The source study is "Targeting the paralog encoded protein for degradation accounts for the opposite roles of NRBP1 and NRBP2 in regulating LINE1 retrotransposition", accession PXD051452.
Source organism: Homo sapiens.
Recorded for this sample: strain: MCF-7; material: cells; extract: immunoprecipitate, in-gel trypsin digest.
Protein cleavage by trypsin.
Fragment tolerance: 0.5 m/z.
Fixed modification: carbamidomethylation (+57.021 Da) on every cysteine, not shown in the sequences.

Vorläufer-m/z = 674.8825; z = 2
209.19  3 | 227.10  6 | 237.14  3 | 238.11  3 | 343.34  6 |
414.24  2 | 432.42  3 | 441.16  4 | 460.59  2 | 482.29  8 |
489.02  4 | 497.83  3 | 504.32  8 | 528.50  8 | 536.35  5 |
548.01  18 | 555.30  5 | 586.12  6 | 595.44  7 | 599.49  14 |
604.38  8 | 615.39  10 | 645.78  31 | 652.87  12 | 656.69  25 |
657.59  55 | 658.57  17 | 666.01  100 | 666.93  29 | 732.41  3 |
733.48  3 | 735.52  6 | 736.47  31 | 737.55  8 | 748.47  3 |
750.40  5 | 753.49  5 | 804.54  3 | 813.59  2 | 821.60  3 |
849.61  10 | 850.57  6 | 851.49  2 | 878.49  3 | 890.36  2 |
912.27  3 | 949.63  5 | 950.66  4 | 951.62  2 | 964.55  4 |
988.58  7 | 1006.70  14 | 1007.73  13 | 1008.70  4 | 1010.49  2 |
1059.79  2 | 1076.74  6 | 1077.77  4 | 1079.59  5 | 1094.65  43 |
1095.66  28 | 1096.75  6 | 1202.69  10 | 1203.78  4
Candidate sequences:
#1 (+42.01)-VLSGTIHAGQPVK - more likely than not, 80%
#2 another sequence or form - less likely, 20%
Peak identities: precursor-H2O^2 = 666.01, y11 = 1094.65, y7 = 736.47, y11+i = 1095.66, y11^2 = 548.01, b10 = 1006.70, y6 = 599.49, y8 = 849.61, b12 = 1202.69, y5 = 528.50, b5-H2O = 482.29, y7+i = 737.55, b10-H2O = 988.58, y3 = 343.34, y11-H2O = 1076.74, b7 = 750.40, b12+i = 1203.78, b7-H2O = 732.41, b8 = 821.60, b2-H2O = 237.14, b9 = 878.49